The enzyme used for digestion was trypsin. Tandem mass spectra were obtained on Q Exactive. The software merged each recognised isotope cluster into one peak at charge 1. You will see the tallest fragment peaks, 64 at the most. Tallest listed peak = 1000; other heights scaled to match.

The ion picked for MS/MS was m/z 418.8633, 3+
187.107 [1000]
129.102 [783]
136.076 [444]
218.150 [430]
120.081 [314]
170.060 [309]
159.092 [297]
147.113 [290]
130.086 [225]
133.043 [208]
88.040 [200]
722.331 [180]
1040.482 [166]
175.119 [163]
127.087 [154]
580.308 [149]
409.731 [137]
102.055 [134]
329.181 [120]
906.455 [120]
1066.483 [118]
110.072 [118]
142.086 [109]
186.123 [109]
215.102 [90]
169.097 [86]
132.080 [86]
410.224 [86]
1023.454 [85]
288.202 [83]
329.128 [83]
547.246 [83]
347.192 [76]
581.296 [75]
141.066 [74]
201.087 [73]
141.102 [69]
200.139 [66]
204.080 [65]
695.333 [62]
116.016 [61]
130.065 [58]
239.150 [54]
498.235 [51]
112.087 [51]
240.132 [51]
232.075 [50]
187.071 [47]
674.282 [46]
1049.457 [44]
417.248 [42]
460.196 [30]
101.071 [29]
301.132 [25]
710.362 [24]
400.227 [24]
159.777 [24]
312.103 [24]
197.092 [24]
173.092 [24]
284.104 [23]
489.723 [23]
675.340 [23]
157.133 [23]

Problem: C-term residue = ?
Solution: K = lysine.

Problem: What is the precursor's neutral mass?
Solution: It is 1253.568 Da, since (m/z − 1.00728) × 3 gives that value.

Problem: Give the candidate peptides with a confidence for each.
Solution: {"DVC[Carbamidomethyl]K[Carbamidomethyl]NYAEAK": 0.90}

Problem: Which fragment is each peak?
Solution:
147.113 y1
218.150 y2
347.192 y3
581.296 y5
695.333 y6
1040.482 y8
215.102 b2
129.102 y1-H2O
130.086 y1-NH3
200.139 y2-H2O
329.181 y3-H2O
1023.454 y8-NH3
197.092 b2-H2O
88.040 a1
187.107 a2
173.092 AE-CO internal
201.087 AE internal
460.196 C[Carbamidomethyl]K[Carbamidomethyl]N internal
102.055 immonium E
133.043 immonium C(cam)
136.076 immonium Y

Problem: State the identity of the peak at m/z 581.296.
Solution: Ion: y5. m/z: 581.296. Corresponds to the last 5 residues (YAEAK), charge 1+.

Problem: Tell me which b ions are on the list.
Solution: b2.

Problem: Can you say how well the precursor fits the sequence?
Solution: Error -2.4 ppm vs. calculated m/z 418.8643.

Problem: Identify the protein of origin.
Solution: Albumin (ALB, P02768), residues 338 to 347.